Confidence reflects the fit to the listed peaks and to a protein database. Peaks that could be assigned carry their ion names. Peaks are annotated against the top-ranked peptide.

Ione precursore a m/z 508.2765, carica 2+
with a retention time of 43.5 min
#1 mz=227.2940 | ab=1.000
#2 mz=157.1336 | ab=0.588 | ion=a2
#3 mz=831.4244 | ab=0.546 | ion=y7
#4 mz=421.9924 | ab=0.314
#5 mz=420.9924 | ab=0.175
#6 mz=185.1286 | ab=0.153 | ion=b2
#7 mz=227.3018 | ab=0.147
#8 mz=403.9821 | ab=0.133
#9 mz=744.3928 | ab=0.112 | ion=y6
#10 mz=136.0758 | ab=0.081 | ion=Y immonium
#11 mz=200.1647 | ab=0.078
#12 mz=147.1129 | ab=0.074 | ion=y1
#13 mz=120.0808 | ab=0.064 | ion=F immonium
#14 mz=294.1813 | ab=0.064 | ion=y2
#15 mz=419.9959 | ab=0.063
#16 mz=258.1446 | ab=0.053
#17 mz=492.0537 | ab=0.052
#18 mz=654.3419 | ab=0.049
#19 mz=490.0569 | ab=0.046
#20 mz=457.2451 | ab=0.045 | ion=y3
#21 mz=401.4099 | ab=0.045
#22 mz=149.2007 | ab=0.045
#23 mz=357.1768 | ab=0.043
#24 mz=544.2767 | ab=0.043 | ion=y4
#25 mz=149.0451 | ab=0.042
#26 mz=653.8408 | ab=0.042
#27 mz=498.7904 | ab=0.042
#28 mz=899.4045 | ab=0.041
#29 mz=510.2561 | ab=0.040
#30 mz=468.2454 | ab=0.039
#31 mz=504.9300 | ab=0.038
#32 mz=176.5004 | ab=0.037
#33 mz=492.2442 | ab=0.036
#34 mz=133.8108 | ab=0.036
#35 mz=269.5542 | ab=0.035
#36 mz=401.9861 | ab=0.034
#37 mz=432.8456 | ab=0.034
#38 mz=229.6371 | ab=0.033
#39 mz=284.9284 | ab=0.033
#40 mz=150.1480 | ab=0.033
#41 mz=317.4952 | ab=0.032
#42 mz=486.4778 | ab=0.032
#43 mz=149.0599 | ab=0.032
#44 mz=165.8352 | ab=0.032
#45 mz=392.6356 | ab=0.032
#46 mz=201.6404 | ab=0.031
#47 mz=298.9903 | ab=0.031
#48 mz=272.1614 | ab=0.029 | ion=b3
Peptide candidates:
1) ALSSLSYFK: 99%
Elemental formula: C48H74N10O14; Precursor mass error: -0.1 ppm; Source protein: Aminopeptidase N (ANPEP, P15144); Organism: Homo sapiens; Peptide ends: one end was not made by the enzyme; Stretches of unproven order: A1-L2, S4-L5

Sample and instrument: Organism(s): Homo sapiens. Tissue was pulverised and extracted in RIPA buffer. EVs were isolated by collagenase digestion, size exclusion chromatography and density gradient ultracentrifugation. Digestion used the PreOmics iST kit (Lys-C/trypsin). Label-free LC-MS/MS was run on an Orbitrap Exploris 480. The digesting enzyme was trypsin. Fragmentation: HCD; instrument: Orbitrap Exploris 480.